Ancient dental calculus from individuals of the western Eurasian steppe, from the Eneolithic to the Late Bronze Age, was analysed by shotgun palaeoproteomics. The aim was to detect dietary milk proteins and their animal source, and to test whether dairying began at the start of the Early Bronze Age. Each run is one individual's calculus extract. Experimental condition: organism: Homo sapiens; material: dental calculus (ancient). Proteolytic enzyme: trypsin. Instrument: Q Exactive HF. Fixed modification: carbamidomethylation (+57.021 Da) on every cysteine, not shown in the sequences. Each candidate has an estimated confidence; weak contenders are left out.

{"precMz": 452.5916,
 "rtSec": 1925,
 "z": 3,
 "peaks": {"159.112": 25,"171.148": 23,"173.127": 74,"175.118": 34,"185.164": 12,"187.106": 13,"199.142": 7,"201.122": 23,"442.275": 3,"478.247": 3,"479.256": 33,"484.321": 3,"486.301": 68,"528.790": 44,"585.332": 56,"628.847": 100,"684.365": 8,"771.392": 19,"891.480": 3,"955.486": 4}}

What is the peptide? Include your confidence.
VSLVAERN(deam)TPLR 98%

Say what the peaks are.
175.12 = y(1) | 486.30 = y(4) | 479.26 = y(8)^2 | 528.79 = y(9)^2 | 585.33 = y(10)^2 | 628.85 = y(11)^2 | 187.11 = b(2) | 159.11 = a(2) | 173.13 = int(SL-CO) | 201.12 = int(SL)

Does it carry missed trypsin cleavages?
1 altogether: after R7.

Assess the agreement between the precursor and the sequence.
Error in ppm: -2.9 (calculated m/z 452.5929).

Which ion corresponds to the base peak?
The ion observed at m/z 628.847 is y(11)^2. It represents the last 11 residues (SLVAERNTPLR), charge 2+.